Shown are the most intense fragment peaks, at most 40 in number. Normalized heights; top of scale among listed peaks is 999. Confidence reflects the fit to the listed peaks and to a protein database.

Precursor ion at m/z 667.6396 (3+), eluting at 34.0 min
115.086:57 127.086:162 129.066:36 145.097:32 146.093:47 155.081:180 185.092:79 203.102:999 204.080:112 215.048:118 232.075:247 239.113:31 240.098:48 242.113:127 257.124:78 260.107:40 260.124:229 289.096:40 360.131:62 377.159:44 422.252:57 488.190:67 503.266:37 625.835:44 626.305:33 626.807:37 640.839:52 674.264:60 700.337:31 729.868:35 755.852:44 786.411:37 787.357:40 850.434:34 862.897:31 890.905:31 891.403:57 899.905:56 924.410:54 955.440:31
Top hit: AC(cam)QQWLHKQAMQSGSGPS (very strong, 99%)
Mods: carbamidomethylation on C2
Elemental formula: C83H129N27O27S2
Theoretical neutral mass: 1999.8993 Da
Precursor error: -1.1 ppm
Matched intensity: 78%
Bonds covered: 10 of 17
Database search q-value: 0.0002
Precursor neutral mass: 1999.897 Da
Peptide ends: one end was not made by the enzyme
Stretches of unproven order: A1-C2, K8-A10, M11-Q12, S13-S15, P17-S18
Marked peaks: 127.09 internal-GP-CO | 155.08 internal-GP | 185.09 y2-H2O | 203.10 y2 | 204.08 a2 | 232.08 b2 | 242.11 y3-H2O | 257.12 internal-QQ | 260.11 internal-MQ | 260.12 y3 | 289.10 internal-C(cam)Q | 360.13 b3 | 488.19 b4 | 626.31 b10++ | 626.81 b10++ isotope | 674.26 b5 | 755.85 b12++ | 787.36 b6 | 890.91 b16-H2O++ | 891.40 b16-NH3++ | 899.91 b16++ | 924.41 b7

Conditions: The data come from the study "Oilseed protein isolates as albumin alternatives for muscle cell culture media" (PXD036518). The sample: organism: Brassica napus; material: rapeseed protein isolate; extract: alkaline extraction, acid precipitation, soluble at pH 7.2, ultrafiltration 3 kDa. The protease used was trypsin. The spectra come from Orbitrap Exploris 480, and fragmentation was by HCD.